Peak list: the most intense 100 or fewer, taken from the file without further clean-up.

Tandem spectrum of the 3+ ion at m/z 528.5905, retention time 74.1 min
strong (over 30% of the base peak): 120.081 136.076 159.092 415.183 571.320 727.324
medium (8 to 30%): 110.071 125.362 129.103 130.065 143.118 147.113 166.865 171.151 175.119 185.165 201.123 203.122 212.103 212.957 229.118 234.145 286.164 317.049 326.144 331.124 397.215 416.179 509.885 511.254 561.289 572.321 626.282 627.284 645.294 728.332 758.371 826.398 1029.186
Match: MVGLEDLVTDNYSK, almost certain
Explained intensity: 46%
Bonds covered: 8 of 13
Protein: FGGY carbohydrate kinase domain-containing protein (FGGY, A0AAA9TQQ4)
Protein positions: 208-221
Residues whose order the peaks leave open: M1-D6
What each peak is: 129.103 (y1-H2O) | 136.076 (imm Y) | 147.113 (y1) | 203.122 (a2) | 234.145 (y2) | 331.124 (int TDN) | 397.215 (y3) | 415.183 (int GLED) | 511.254 (y4) | 626.282 (y5) | 627.284 (b6-H2O) | 645.294 (b6) | 727.324 (y6) | 728.332 (y6 isotope) | 758.371 (b7) | 826.398 (y7)

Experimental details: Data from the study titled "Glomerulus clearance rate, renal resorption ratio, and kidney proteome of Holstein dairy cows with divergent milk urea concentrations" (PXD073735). The material is from Bos taurus. Sample conditions: strain: German Holstein; material: kidney cortex and medulla; medium: total mixed ration, 15% crude protein. Digested with trypsin. Note that the instrument was Q Exactive HF.